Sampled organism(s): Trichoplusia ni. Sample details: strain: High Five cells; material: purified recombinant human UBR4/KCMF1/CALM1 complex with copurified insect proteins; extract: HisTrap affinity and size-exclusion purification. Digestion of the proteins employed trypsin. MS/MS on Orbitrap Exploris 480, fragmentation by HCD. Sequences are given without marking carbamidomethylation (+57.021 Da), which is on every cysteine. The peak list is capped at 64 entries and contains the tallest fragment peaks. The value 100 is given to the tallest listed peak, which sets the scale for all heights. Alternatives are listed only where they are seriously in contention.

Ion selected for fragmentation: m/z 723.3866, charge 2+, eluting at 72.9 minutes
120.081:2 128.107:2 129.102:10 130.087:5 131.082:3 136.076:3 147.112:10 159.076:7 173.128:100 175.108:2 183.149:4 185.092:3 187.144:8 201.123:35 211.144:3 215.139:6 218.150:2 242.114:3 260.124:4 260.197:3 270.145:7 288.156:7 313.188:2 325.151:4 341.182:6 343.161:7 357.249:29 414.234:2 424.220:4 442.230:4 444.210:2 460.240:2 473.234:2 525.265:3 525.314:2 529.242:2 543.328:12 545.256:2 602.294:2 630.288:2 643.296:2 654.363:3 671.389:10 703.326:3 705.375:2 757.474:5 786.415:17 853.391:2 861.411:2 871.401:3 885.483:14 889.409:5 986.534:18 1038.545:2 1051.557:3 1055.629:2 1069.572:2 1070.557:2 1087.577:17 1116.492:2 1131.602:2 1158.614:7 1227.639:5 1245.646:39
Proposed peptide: TVSATTVDQWPIK [very high]
Modified residues: none; Formula: C65H104N16O21; Monoisotopic mass: 1444.7562 Da; Error: +1.7 ppm; Bonds covered: 11 of 12; Taxon: Trichoplusia ni; Observed mass: 1444.759 Da; Order taken from the database: T1-V2
Marked peaks:
m/z 129.102: y1-H2O
m/z 130.087: y1-NH3
m/z 131.082: int(SA-CO)
m/z 147.112: y1
m/z 159.076: int(SA)
m/z 173.128: a2
m/z 183.149: int(PI-CO)
m/z 201.123: b2
m/z 211.144: int(PI)
m/z 242.114: int(SAT-H2O)
m/z 260.124: int(SAT)
m/z 260.197: y2
m/z 270.145: b3-H2O
m/z 288.156: b3
m/z 341.182: b4-H2O
m/z 343.161: int(VDQ)
m/z 357.249: y3
m/z 442.230: b5-H2O
m/z 444.210: int(TVDQ)
m/z 460.240: b5
m/z 525.314: y4-H2O
m/z 529.242: int(VDQW)
m/z 543.328: y4
m/z 654.363: y5-NH3
m/z 671.389: y5
m/z 786.415: y6
m/z 885.483: y7
m/z 986.534: y8
m/z 1069.572: y9-H2O
m/z 1070.557: y9-NH3
m/z 1087.577: y9
m/z 1158.614: y10
m/z 1227.639: y11-H2O
m/z 1245.646: y11